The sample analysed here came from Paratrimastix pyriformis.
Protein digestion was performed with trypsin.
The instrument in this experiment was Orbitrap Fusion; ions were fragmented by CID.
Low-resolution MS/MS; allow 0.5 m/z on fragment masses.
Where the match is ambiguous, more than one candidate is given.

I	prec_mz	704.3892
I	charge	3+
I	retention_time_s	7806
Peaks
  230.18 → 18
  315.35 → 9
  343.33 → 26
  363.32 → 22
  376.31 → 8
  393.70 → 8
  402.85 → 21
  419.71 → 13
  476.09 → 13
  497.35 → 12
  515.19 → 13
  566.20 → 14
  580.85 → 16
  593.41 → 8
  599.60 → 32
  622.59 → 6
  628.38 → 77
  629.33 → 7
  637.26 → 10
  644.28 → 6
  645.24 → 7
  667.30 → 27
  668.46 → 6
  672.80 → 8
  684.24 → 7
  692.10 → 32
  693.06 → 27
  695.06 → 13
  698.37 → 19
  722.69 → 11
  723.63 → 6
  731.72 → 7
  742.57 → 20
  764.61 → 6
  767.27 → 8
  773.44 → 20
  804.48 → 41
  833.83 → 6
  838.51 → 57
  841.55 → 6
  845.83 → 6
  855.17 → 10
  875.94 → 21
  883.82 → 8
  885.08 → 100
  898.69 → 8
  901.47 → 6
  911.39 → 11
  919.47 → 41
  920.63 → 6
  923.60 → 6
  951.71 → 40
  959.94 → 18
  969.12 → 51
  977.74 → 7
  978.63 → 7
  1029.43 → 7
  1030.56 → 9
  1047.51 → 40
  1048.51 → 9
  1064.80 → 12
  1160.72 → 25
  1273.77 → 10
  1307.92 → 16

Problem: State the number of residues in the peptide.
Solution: Length: 16 residues.

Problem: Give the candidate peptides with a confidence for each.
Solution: (+229.16)-IPGMPLLLQDHTYLDR
How sure: 99%

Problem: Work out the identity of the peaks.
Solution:
* 315.35 = a1+
* 343.33 = b1+
* 363.32 = b5++
* 402.85 = y6++
* 497.35 = b3+
* 566.20 = y4+
* 580.85 = y9++
* 628.38 = b4+
* 629.33 = b4+ 13C
* 637.26 = y10++
* 667.30 = y5+
* 668.46 = y5+ 13C
* 742.57 = y12++
* 764.61 = b12-H2O++
* 773.44 = b12++
* 804.48 = y6+
* 838.51 = b6+
* 855.17 = b13++
* 875.94 = y15-H2O++
* 885.08 = y15++
* 901.47 = y7-H2O+
* 911.39 = b14++
* 919.47 = y7+
* 920.63 = y7+ 13C
* 923.60 = a7+
* 951.71 = b7+
* 969.12 = b15++
* 1029.43 = y8-H2O+
* 1047.51 = y8+
* 1048.51 = y8+ 13C
* 1064.80 = b8+
* 1160.72 = y9+
* 1273.77 = y10+
* 1307.92 = b10+

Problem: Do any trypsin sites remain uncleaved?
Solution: None were missed.

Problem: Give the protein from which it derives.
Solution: Linear gramicidin synthase subunit C (PAPYR_2616, A0ABQ8UQN4), residues 3899 to 3914.

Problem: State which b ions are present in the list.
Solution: b1, b3, b4, b5, b6, b7, b8, b10, b12, b13, b14 and b15.